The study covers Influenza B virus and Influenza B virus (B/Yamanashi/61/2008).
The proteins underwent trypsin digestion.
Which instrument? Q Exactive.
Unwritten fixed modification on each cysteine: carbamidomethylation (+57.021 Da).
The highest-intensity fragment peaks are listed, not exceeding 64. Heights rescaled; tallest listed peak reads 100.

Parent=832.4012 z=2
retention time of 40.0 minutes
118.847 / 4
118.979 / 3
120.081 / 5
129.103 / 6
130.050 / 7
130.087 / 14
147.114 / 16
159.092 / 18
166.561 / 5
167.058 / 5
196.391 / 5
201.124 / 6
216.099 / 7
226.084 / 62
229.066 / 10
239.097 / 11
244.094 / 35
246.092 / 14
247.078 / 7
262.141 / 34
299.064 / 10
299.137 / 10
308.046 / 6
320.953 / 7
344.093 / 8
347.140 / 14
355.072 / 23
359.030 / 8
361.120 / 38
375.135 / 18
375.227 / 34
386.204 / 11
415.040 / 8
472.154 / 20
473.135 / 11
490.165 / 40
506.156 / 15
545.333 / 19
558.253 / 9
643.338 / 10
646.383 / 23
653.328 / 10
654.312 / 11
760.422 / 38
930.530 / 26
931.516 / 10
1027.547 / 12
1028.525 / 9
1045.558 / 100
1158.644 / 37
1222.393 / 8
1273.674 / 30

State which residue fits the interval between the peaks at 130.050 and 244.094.
Between the peaks lies a gap of 114.044, matching asparagine (N), for which the residue mass is 114.043.

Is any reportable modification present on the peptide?
Yes, the peptide is modified: acetylation on the N-terminus and oxidation on M3.

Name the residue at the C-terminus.
K = lysine.

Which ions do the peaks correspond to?
y1-H2O: 129.10
b1: 130.05
y1-NH3: 130.09
y1: 147.11
a2: 216.10
b2-H2O: 226.08
b2: 244.09
y2: 262.14
y3: 375.23
internal-GINT: 386.20
b4: 506.16
y5: 545.33
y6: 646.38
y7: 760.42
y9: 930.53
y10-H2O: 1027.55
y10-NH3: 1028.53
y10: 1045.56
y11: 1158.64
y12: 1273.67

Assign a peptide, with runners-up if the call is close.
(+42.01)-SNM(+15.99)DIDGINTGIIDK
Assignment confidence: near certain, 99%
Also possible: -

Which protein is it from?
Nucleoprotein (NP, A0A2R3ZNH9, Influenza B), residues 2 to 16.

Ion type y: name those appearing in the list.
y1, y2, y3, y5, y6, y7, y9, y10, y11 and y12.